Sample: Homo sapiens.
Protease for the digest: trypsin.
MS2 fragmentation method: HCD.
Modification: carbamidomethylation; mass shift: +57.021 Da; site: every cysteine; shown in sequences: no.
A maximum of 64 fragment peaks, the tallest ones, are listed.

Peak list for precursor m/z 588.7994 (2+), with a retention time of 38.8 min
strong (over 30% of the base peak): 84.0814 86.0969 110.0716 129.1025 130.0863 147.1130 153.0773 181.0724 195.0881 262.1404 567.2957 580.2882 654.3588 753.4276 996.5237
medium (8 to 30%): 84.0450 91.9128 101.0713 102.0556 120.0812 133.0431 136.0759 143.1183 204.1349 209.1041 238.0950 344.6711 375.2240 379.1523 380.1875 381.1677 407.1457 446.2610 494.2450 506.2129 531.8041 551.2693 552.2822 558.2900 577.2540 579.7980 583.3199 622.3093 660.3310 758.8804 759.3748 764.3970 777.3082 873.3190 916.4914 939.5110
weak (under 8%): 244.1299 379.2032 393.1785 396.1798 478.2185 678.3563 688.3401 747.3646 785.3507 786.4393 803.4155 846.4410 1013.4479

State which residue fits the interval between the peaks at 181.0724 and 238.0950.
Gap 57.0226: glycine (G), residue mass 57.0215.

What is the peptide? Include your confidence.
1. [+43.0058]-HGWVAHALDK, confident

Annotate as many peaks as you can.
{"immonium K-NH3": 84.0814, "immonium L/I": 86.0969, "immonium H": 110.0716, "y1-H2O": 129.1025, "y1-NH3": 130.0863, "y1": 147.1130, "a1": 153.0773, "b1": 181.0724, "internal AH": 209.1041, "b2": 238.0950, "y2-H2O": 244.1299, "y2": 262.1404, "y3": 375.2240, "a3": 396.1798, "y4": 446.2610, "precursor-H2O 2+": 579.7980, "precursor-NH3 2+": 580.2882, "y5": 583.3199, "y6": 654.3588, "y7": 753.4276, "y8": 939.5110, "y9": 996.5237}

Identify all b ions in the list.
b1 and b2.

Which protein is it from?
Zinc finger protein basonuclin-2 (BNC2, Q6ZN30), residues 139 to 148.

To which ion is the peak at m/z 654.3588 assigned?
At m/z 654.3588 the ion is y6, which denotes the last 6 residues (AHALDK), charge 1+.

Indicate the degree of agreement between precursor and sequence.
m/z calculated: 588.7991. Resulting error: +0.6 ppm.